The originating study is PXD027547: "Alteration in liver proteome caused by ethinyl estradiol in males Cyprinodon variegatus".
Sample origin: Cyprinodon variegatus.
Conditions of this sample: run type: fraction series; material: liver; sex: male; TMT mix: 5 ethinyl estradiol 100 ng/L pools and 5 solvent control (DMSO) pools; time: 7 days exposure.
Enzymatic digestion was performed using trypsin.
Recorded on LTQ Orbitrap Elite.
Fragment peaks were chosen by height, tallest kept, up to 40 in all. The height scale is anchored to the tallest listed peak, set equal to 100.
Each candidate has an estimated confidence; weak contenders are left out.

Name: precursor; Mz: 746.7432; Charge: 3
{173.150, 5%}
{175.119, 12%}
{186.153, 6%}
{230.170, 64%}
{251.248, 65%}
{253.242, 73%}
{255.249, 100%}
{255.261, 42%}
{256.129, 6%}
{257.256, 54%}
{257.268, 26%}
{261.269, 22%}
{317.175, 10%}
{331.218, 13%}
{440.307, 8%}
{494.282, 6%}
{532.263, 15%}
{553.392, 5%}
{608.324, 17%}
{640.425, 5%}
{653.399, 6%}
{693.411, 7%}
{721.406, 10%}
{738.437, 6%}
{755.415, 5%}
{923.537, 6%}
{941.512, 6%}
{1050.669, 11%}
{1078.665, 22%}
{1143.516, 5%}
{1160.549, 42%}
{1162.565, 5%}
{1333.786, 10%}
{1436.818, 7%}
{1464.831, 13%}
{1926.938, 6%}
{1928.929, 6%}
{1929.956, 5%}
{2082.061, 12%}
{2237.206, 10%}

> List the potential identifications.
- [TMT6plex]-TYNLK[TMT6plex]PGTMIEWGNR: near certain

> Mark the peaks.
  175.119 y1
  230.170 cleaved tag
  256.129 internal PGT
  331.218 b1
  494.282 b2
  532.263 y4
  608.324 b3
  693.411 a4
  721.406 b4
  1050.669 a5
  1078.665 b5
  1143.516 y10-NH3
  1160.549 y10
  1333.786 b8
  1464.831 b9

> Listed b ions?
b1, b2, b3, b4, b5, b8 and b9.